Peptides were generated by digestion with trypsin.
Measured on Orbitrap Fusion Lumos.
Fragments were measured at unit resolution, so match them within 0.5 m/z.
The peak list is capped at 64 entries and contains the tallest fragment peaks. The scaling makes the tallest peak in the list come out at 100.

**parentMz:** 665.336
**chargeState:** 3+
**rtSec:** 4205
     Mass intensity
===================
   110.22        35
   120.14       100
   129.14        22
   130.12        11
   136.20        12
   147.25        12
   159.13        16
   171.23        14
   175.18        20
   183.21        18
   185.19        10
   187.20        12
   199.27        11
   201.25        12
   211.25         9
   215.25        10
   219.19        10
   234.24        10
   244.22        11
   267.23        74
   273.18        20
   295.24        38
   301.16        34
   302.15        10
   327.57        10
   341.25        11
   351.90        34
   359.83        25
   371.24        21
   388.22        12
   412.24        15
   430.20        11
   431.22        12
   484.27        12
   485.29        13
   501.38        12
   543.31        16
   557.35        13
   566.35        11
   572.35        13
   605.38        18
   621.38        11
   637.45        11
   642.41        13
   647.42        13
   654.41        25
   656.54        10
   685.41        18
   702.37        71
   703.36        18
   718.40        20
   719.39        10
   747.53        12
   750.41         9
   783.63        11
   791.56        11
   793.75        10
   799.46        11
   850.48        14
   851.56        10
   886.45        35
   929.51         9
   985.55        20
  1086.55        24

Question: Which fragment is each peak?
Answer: {"imm(F)": 120.14, "a2": 267.23, "b2": 295.24, "y8": 886.45, "imm(H)": 110.22, "y10": 1086.55, "y1-18": 129.14, "y3": 371.24, "y9": 985.55, "y6": 685.41, "y16^2": 850.48, "y5": 572.35, "y4": 485.29, "y1": 147.25, "y7": 799.46, "y2": 234.24, "y14^2": 750.41}

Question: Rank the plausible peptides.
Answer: FFLSGNELTVSNLSNHSK, 0.99

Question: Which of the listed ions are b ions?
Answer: b2.

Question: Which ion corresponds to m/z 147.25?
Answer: You are looking at y1 at m/z 147.25, which corresponds to the last residue (K), charge 1+.

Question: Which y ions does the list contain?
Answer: y1, y2, y3, y4, y5, y6, y7, y8, y9, y10, y14 and y16.

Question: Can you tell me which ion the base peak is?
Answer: It is imm(F) at m/z 120.14: the immonium ion of phenylalanine.